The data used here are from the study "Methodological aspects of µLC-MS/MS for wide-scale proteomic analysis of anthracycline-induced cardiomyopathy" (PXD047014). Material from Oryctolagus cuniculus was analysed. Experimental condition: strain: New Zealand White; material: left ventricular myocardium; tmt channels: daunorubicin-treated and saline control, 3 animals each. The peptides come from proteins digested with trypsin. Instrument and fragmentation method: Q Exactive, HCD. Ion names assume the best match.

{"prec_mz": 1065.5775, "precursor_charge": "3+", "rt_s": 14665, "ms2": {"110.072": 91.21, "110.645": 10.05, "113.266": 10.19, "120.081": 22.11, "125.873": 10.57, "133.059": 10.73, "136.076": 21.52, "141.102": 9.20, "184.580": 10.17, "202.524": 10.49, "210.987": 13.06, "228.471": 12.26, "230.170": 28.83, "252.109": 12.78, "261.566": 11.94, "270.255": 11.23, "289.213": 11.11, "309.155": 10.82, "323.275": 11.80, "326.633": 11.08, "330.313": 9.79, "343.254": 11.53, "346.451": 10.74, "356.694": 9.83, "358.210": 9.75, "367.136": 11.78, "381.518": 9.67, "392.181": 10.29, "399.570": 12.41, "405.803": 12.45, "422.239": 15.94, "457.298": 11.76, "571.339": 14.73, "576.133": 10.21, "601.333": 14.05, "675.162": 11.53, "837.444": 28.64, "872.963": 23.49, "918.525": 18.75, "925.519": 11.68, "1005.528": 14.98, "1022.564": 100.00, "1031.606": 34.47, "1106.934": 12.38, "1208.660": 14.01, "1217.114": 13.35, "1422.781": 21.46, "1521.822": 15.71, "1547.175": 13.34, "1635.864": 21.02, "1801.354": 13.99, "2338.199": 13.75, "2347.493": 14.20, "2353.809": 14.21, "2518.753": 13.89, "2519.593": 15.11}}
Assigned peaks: 1022.564 [y9]; 110.072 [imm H]; 1031.606 [b7]; 230.170 [whole tag]; 837.444 [b12²⁺]; 872.963 [b13²⁺]; 120.081 [imm F]; 136.076 [imm Y]; 1422.781 [b10]; 1635.864 [y15]; 918.525 [b6]; 422.239 [int PPNL]; 1521.822 [y14]; 1005.528 [y9-NH3]; 571.339 [b3]; 601.333 [y5]; 1208.660 [y11]; 252.109 [int HN]; 367.136 [int DHN]; 457.298 [b2]; 925.519 [y8]; 343.254 [b1]; 309.155 [int PPN]; 392.181 [int YLD]; 358.210 [y3-NH3]
Peptide call: [TMT6plex]-LNNLSFLYLDHNALESVPPNLPESLR
P(correct): 0.99
PTMs: a TMT 6/10/11-plex tag on the N-terminus
Monoisotopic mass: 3193.6975 Da
Share of listed intensity explained: 62%
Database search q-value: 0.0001
Source protein: Mimecan (OGN, Q8MJF1)
Protein positions: 212-237
Organism: Oryctolagus cuniculus
Precursor neutral mass: 3193.711 Da
Stretches of unproven order: L4-F6, Y8-D10, L14-E15, S16-V17, P19-L21, P22-R26